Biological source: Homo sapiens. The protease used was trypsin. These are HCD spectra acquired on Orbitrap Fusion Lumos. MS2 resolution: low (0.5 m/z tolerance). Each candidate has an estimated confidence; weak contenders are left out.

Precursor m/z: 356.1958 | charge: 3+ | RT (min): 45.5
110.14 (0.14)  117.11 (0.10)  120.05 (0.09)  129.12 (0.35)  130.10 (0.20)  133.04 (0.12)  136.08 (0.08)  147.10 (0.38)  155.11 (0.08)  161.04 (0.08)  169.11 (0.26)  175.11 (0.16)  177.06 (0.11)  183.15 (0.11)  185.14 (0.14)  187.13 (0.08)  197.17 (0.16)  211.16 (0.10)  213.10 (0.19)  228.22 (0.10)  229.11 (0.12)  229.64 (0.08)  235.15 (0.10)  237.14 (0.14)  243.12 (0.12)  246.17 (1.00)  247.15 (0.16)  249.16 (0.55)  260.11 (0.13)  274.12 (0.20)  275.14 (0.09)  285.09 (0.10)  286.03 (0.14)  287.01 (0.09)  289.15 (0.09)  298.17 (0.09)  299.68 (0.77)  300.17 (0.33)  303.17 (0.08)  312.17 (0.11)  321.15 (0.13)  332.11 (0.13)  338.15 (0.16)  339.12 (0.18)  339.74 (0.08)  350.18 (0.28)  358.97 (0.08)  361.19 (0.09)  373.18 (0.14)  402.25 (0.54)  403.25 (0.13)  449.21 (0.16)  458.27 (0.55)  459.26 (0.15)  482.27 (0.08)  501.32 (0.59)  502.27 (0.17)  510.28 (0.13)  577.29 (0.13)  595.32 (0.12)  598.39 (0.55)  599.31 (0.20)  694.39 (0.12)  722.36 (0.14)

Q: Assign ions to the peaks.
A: 110.14 is immonium H | 129.12 is y(1)-18 | 147.10 is y(1) | 187.13 is b(3)^2 | 229.64 is y(4)^2 | 246.17 is y(2) | 260.11 is b(2) | 298.17 is y(5)^2 | 361.19 is y(3) | 373.18 is b(3) | 402.25 is b(7)-18^2 | 458.27 is y(4) | 459.26 is y(4) M+1 | 595.32 is y(5) | 694.39 is y(6)

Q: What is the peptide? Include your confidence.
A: VC(+57.02)LVHPDVK (prob. 0.99)

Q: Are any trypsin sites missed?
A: There are none.

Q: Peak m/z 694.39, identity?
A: m/z 694.39 is due to y(6), that is, the last 6 residues (VHPDVK), charge 1+.

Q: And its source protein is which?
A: Putative GTP-binding protein 6 (GTPBP6, O43824), residues 98 to 106.

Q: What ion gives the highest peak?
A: For m/z 246.17, the assignment is y(2): the last 2 residues (VK), charge 1+.